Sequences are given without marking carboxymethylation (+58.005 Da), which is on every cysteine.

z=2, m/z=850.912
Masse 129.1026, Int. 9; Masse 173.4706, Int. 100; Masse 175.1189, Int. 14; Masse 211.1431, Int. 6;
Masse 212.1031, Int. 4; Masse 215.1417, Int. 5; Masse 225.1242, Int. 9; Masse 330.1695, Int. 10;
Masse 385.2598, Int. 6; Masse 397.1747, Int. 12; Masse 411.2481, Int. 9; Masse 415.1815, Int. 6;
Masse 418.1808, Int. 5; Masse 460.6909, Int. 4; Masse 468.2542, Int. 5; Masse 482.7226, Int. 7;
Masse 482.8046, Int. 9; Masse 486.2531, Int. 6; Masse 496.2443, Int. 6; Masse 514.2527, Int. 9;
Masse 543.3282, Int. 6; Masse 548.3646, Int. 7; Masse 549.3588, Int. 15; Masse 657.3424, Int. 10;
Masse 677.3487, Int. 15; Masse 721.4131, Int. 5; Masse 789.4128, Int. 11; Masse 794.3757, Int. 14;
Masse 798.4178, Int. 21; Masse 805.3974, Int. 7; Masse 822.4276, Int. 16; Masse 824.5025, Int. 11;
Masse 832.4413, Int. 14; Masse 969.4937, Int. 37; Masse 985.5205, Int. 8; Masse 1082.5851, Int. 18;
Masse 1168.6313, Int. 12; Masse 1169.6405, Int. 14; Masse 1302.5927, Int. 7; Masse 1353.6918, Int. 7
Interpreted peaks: y1 175.1189 | y3 385.2598 | y5 543.3282 | y8 824.5025 | y9 985.5205 | y12 1302.5927 | y15²⁺ 794.3757 | b2 211.1431 | b5 486.2531 | b5-H2O 468.2542
Peptide call: LPSTSDDCPAIGTPLR
Certainty: 0.99
Alternative assignments: none close
Mods: only the fixed ones | Elemental formula: C71H117N19O27S | Calculated monoisotopic mass: 1699.8087 Da | Matched intensity: 17% | Cleavages seen: 9 of 15 | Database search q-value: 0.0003 | Protein: Mediator of RNA polymerase II transcription subunit 1 (MED1, Q15648) | Protein positions: 793-808 | Observed mass: 1699.809 Da

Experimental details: Sample organism: Homo sapiens. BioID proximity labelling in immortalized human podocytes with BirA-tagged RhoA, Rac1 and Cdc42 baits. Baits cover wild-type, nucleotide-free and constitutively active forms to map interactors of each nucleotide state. The sample: material: immortalized podocytes, streptavidin pulldown; treatment: BioID bait Rac1; genotype: wild type. The enzyme used for digestion was trypsin. Analysis was carried out on Orbitrap Fusion.